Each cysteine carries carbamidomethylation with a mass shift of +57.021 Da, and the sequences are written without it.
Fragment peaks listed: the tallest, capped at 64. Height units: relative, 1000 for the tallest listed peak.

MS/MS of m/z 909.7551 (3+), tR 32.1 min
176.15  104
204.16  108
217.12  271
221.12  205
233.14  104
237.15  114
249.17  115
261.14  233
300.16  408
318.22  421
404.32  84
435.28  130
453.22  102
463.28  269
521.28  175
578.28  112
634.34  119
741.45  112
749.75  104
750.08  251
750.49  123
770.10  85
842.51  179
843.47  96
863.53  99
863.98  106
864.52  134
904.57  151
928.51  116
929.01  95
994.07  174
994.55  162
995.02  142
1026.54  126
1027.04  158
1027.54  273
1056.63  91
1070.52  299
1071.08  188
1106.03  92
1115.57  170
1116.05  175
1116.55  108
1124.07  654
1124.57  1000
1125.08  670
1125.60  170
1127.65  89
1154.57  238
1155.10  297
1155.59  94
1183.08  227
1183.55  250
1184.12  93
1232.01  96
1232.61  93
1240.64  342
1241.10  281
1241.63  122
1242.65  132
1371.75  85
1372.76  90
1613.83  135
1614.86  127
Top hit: TDTYPYMEINQEDATITHEATVGK [firm]
Theoretical neutral mass: 2726.2381 Da; Matched intensity: 34%; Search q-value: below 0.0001; Measured neutral mass: 2726.243 Da
Peaks accounted for:
y20^2: 1124.07
b3: 318.22
b3-18: 300.16
b2: 217.12
b4-18: 463.28
y8: 842.51
y18^2 or b17^2: 994.07
y15: 1613.83
y12: 1242.65
y15 iso1: 1614.86
y14^2: 750.49
y17^2: 928.51
b5: 578.28
y7 or b6: 741.45
y2: 204.16
y16^2: 863.98
a4: 453.22
y8 iso1: 843.47
y10: 1056.63
y13 iso1: 1372.76
y11: 1127.65
y13: 1371.75
y4: 404.32

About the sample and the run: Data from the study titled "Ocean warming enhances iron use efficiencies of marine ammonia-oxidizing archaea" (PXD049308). The sample material stems from Nitrosopumilus maritimus SCM1. Experimental condition: strain: SCM1; material: whole cells; medium: trace metal clean medium with 1 mM ammonia. The digesting enzyme was trypsin. Instrument = Orbitrap Fusion. Fragments were measured at unit resolution, so match them within 0.5 m/z.